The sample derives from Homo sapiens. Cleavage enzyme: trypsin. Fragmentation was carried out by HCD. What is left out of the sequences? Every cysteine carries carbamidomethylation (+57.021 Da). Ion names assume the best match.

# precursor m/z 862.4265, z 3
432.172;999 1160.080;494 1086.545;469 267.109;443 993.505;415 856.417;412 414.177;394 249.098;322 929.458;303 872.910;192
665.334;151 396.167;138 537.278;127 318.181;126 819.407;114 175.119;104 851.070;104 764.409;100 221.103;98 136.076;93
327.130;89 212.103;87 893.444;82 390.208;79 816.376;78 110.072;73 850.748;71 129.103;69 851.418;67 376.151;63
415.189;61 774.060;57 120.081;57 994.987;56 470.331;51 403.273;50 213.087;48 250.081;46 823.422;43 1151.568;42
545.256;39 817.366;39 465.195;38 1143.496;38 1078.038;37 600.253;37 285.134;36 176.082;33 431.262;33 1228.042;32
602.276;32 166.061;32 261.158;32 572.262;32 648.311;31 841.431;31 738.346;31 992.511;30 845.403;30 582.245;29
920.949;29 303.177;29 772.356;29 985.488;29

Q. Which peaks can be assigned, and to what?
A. y1 175.12 | y4 572.26 | y7 817.37 | y9 1143.50 | y13++ 816.38 | y14++ 872.91 | y15++ 929.46 | y16++ 993.51 | y17++ 1086.55 | y18++ 1160.08 | y19+++ 819.41 | b2 267.11 | b3 414.18 | b4 600.25 | b6 841.43 | y15-NH3++ 920.95 | y17-NH3++ 1078.04 | y18-NH3++ 1151.57 | b2-H2O 249.10 | b3-H2O 396.17 | b4-H2O 582.25 | b6-H2O 823.42 | parent-H2O+++ 856.42 | internal HF 285.13 | immonium H 110.07 | immonium F 120.08 | immonium Y 136.08

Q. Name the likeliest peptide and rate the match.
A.
  EHFWKIINAFRYYGTSMHER | probable